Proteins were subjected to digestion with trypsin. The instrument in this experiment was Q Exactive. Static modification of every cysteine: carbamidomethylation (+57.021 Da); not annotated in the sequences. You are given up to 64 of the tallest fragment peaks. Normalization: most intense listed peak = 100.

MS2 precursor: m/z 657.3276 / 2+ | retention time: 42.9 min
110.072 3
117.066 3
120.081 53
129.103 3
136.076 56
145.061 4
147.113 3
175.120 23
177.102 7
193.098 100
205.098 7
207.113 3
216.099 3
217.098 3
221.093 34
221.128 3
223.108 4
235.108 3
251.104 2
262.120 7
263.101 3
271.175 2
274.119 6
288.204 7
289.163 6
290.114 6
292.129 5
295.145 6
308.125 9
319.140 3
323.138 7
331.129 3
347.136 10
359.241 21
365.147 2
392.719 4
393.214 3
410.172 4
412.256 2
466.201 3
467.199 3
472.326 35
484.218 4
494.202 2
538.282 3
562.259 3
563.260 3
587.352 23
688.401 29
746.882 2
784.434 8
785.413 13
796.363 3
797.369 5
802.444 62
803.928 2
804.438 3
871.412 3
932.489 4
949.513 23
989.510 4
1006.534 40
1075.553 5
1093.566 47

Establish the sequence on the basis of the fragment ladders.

The precursor at m/z 657.3276 with charge 2+ has a neutral mass of 1312.641 Da.

y ladder as read from the C-terminus, with water plus a proton (19.018) as the base:
y1 175.120: +156.102 = R
y2 288.204: +113.084 = L/I
y3 359.241: +71.037 = A
y4 472.326: +113.085 = L/I
y5 587.352: +115.026 = D
y6 688.401: +101.049 = T
y7 802.444: +114.043 = N
y8 949.513: +147.069 = F
y9 1006.534: +57.021 = G
y10 1093.566: +87.032 = S
Final y -> MH+: 220.08 = a gap that fits G + Y (order open)

b ions, from the N-terminus, starting at a proton (1.007):
b2 221.093: +220.086 = a gap that fits G + Y (order open)
b3 308.125: +87.032 = S
b4 365.147: +57.022 = G

Together the steps give <220.086>SGFNTDLALR, with each open stretch written as its mass. Mass does not tell L from I, so L stands for either.

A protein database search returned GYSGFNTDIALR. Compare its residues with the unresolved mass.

The gap of 220.086 is GY, calculated 220.085.
Calculated mass 1312.641 Da; observed 1312.641 Da.

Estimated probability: 99%
Identified fragments: 175.120 is y1, 288.204 is y2, 359.241 is y3, 472.326 is y4, 587.352 is y5, 688.401 is y6, 802.444 is y7, 949.513 is y8, 1006.534 is y9, 1093.566 is y10, 221.093 is b2, 308.125 is b3, 365.147 is b4, 271.175 is y2-NH3, 784.434 is y7-H2O, 785.413 is y7-NH3, 392.719 is y7-H2O²⁺, 393.214 is y7-NH3²⁺, 932.489 is y8-NH3, 989.510 is y9-NH3, 1075.553 is y10-H2O, 538.282 is y10-H2O²⁺, 290.114 is b3-H2O, 347.136 is b4-H2O, 494.202 is b5-H2O, 193.098 is a2, 117.066 is int(SG-CO), 145.061 is int(SG), 177.102 is int(GF-CO), 205.098 is int(GF), 216.099 is int(NT), 223.108 is int(YS-CO), 251.104 is int(YS), 262.120 is int(FN), 274.119 is int(SGF-H2O), 292.129 is int(SGF), 319.140 is int(GFN), 120.081 is imm(F), 136.076 is imm(Y)